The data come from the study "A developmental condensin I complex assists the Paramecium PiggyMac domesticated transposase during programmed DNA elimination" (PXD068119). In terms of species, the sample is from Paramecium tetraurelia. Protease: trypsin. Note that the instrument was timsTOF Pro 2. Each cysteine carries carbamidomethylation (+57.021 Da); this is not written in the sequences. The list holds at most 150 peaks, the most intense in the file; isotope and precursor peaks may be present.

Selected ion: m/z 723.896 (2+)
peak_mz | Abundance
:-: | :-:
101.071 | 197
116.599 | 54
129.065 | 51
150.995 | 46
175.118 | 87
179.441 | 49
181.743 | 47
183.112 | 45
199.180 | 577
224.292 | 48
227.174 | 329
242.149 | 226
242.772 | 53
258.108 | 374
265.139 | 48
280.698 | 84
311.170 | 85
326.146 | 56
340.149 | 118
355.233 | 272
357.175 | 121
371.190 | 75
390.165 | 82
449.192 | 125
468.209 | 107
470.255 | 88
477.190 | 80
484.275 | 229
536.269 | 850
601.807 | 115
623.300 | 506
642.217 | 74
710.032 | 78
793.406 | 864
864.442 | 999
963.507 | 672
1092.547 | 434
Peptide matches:
* IIQEVAGLSPYEK - 99%
Modified residues: none
Explained intensity: 85%
Bond coverage: 7 of 12
Ions assigned: y4 (536.269); y5 (623.300); y7 (793.406); y8 (864.442); y9 (963.507); y10 (1092.547); b2 (227.174); b3 (355.233); b4 (484.275); y11-H2O 2+ (601.807); a2 (199.180); internal-AG (129.065); internal-IQ (242.149); internal-QE (258.108); internal-QEV (357.175); internal-IQE (371.190); internal-PYE (390.165); internal-IQEV (470.255); Q immonium (101.071)